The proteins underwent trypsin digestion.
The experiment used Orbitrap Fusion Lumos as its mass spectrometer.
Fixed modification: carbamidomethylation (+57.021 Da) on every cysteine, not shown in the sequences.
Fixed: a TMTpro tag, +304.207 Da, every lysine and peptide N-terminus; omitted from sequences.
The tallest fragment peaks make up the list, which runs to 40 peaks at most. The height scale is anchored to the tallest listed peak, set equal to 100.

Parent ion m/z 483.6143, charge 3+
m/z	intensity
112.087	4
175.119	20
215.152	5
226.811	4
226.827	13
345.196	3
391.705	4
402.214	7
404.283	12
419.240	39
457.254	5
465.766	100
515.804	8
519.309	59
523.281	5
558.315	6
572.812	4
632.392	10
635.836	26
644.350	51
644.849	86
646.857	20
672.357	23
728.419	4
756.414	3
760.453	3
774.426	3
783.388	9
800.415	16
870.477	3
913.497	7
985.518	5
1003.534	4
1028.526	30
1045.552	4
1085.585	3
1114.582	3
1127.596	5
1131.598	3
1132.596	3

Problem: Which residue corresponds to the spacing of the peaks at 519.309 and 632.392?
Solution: The distance between the peaks is 113.083, which fits the residue mass of leucine or isoleucine (L/I), 113.084.

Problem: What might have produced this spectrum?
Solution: VDLQNRPFR
Estimated confidence: near certain
Also possible: -

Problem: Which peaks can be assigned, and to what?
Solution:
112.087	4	immonium R-NH3
175.119	20	y(1)
215.152	5	none
226.811	4	none
226.827	13	none
345.196	3	y(5)++
391.705	4	none
402.214	7	y(3)-NH3
404.283	12	b(1)
419.240	39	y(3)
457.254	5	y(7)-NH3++
465.766	100	y(7)++
515.804	8	b(6)++
519.309	59	b(2)
523.281	5	y(8)++
558.315	6	y(4)-NH3
572.812	4	none
632.392	10	b(3)
635.836	26	none
644.350	51	none
644.849	86	none
646.857	20	none
672.357	23	y(5)-NH3
728.419	4	none
756.414	3	none
760.453	3	b(4)
774.426	3	none
783.388	9	none
800.415	16	y(6)-NH3
870.477	3	none
913.497	7	y(7)-NH3
985.518	5	none
1003.534	4	none
1028.526	30	y(8)-NH3
1045.552	4	y(8)
1085.585	3	none
1114.582	3	none
1127.596	5	none
1131.598	3	none
1132.596	3	none

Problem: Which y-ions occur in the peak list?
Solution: y1, y3, y5, y7 and y8.

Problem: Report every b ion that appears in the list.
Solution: b1, b2, b3, b4 and b6.

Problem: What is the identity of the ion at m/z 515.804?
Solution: m/z 515.804 represents b(6)++, namely the first 6 residues (VDLQNR), charge 2+.